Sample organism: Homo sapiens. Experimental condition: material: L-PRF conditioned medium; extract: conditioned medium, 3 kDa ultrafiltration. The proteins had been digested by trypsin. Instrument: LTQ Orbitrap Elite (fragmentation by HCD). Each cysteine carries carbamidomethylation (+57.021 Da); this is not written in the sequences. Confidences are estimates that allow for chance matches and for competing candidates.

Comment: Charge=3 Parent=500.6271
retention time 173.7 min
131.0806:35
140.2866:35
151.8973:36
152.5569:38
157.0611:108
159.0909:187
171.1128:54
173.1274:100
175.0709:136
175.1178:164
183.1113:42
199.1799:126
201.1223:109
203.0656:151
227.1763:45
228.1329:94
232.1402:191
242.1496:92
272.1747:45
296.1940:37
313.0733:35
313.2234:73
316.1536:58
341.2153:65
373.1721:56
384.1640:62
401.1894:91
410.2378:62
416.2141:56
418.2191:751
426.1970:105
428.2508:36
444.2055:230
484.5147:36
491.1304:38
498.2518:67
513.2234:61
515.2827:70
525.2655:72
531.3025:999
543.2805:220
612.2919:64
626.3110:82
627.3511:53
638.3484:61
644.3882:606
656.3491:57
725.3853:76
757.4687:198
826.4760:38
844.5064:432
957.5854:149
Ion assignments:
175.1178  y1
232.1402  y2
418.2191  y3
531.3025  y4
644.3882  y5
757.4687  y6
844.5064  y7
957.5854  y8
203.0656  b2
316.1536  b3
373.1721  b4
444.2055  b5
543.2805  b6
656.3491  b7
401.1894  y3-NH3
627.3511  y5-NH3
426.1970  b5-H2O
525.2655  b6-H2O
638.3484  b7-H2O
725.3853  b8-H2O
175.0709  a2
416.2141  a5
515.2827  a6
171.1128  internal LG
173.1274  internal IS-CO
183.1113  internal IS-H2O
199.1799  internal LL-CO
201.1223  internal IS
227.1763  internal LL
228.1329  internal GAV
242.1496  internal LGA
341.2153  internal LGAV
159.0909  imm(W)
Peptide call: SDLGAVISLLLWGR (confidence 90%)
Modifications: none
Elemental formula: C69H114N18O19
Precursor mass error: +5.8 ppm
Bonds covered: 12 of 13
Protein match: Haptoglobin-related protein (HPR, P00739)
Species: Homo sapiens
Residues the ladder does not order: S1-D2